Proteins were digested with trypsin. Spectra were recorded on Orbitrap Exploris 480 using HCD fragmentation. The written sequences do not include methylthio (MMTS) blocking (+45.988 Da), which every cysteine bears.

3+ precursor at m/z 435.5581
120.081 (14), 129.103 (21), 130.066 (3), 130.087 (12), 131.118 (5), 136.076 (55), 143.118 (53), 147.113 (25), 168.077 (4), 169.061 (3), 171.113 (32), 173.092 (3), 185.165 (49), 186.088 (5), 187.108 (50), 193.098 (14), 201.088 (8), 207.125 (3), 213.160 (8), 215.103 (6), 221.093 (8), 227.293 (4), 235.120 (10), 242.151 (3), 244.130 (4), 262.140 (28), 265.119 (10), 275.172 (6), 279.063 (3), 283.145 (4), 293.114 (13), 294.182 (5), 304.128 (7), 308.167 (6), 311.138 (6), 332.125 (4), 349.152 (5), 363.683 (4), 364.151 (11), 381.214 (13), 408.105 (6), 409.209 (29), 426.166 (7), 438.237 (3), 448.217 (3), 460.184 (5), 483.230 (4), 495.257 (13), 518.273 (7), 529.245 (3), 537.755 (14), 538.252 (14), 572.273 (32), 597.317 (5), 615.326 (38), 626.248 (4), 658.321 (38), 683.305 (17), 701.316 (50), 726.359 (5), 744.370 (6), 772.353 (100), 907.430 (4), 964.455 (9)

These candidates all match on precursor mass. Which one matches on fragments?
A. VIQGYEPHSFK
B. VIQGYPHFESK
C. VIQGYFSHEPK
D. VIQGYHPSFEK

Chosen: A (VIQGYEPHSFK).

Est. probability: 0.99
Peak identities: imm(F) (120.081), y1-H2O (129.103), y1-NH3 (130.087), imm(Y) (136.076), y1 (147.113), a2 (185.165), b2 (213.160), y2 (294.182), y5++ (308.167), internal QGY (349.152), y6-H2O++ (363.683), y3 (381.214), y4 (518.273), y9-H2O++ (537.755), y9-NH3++ (538.252), y5-H2O (597.317), y5 (615.326), y6-H2O (726.359), y6 (744.370), y7 (907.430), y8 (964.455)